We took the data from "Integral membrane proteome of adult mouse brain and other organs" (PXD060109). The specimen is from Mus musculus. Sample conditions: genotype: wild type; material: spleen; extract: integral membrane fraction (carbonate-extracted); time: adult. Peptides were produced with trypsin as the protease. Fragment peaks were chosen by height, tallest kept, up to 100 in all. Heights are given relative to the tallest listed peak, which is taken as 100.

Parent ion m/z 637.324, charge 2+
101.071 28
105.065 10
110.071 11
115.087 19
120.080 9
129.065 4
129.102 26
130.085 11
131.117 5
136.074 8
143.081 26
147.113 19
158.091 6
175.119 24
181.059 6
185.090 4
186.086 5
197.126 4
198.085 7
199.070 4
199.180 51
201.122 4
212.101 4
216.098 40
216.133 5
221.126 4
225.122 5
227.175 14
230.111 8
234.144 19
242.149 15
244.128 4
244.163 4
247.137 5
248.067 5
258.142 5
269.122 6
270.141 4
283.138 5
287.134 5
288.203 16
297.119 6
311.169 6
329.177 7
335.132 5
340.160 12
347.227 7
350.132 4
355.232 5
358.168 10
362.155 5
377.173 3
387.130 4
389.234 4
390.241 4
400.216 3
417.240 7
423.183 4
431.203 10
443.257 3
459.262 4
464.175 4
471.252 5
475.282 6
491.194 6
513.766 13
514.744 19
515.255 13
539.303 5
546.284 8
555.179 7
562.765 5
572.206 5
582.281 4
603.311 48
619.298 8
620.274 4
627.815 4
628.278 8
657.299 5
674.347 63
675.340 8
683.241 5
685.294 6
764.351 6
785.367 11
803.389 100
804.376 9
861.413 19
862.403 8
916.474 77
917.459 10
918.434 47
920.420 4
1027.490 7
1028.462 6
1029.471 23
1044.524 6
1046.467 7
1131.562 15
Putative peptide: AASQLEAGEELR, 99%
Modifications: none
Calculated mass: 1272.6310 Da
Intensity explained: 50%
Taxon: Mus musculus
Observed mass: 1272.633 Da
Stretches of unproven order: none
Assigned peaks: y(7) at 803.389, y(8) at 916.474, y(6) at 674.347, y(5) at 603.311, int(SQ) at 216.098, immonium Q at 101.071, b(2) at 143.081, y(1) at 175.119, a(2) at 115.087, y(2) at 288.203, int(QL) at 242.149, y(10) at 1131.562, y(9)-H2O++ at 513.766, b(4)-H2O at 340.160, y(7)-H2O at 785.367, b(4) at 358.168, y(4) at 546.284, b(3) at 230.111, y(9)-NH3 at 1027.490, y(3) at 417.240, y(9) at 1044.524, int(ASQ-H2O) at 269.122, y(1)-NH3 at 158.091, int(ASQ) at 287.134, b(5) at 471.252, b(3)-H2O at 212.101, int(AG) at 129.065, b(6)-H2O at 582.281, y(3)-NH3 at 400.216, a(5) at 443.257
Further peaks fit a co-eluting peptide: ILQGPC[Carbamidomethyl]EQISK [z=2] - y(1) at 147.113, b(2) at 227.175, y(2) at 234.144, y(3) at 347.227, b(3) at 355.232, y(7) at 861.413, y(8) at 918.434